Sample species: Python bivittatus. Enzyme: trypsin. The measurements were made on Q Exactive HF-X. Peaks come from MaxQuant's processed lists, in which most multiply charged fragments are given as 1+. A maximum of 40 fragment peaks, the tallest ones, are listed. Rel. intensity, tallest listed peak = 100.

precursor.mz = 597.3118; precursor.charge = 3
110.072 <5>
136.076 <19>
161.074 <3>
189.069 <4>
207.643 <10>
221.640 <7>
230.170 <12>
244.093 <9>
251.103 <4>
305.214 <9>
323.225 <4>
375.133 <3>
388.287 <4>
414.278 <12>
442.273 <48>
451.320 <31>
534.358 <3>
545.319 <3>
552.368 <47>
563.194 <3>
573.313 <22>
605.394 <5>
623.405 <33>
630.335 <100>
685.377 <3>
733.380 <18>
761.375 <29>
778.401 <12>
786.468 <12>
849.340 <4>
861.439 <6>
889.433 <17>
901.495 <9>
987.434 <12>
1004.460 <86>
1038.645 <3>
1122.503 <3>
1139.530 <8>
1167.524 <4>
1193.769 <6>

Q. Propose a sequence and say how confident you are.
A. (+304.21)-HMGMQDYATK(+304.21)
ID confidence: very strong, 99%

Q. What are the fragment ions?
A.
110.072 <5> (Imm-H)
136.076 <19> (Imm-Y)
161.074 <3> (int(MG-CO))
189.069 <4> (int(MG))
207.643 <10> (?)
221.640 <7> (b1^2)
230.170 <12> (?)
244.093 <9> (int(QD))
251.103 <4> (?)
305.214 <9> (whole tag)
323.225 <4> (?)
375.133 <3> (int(MQD))
388.287 <4> (?)
414.278 <12> (a1)
442.273 <48> (b1)
451.320 <31> (y1)
534.358 <3> (y2-H2O)
545.319 <3> (a2)
552.368 <47> (y2)
563.194 <3> (?)
573.313 <22> (b2)
605.394 <5> (y3-H2O)
623.405 <33> (y3)
630.335 <100> (b3)
685.377 <3> (?)
733.380 <18> (a4)
761.375 <29> (b4)
778.401 <12> (?)
786.468 <12> (y4)
849.340 <4> (?)
861.439 <6> (a5)
889.433 <17> (b5)
901.495 <9> (y5)
987.434 <12> (b6-NH3)
1004.460 <86> (b6)
1038.645 <3> (?)
1122.503 <3> (?)
1139.530 <8> (a7)
1167.524 <4> (b7)
1193.769 <6> (?)

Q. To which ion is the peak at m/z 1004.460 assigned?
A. mz=1004.460; ion=b6; description=the first 6 residues (HMGMQD), charge 1+

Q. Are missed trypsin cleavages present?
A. There are none.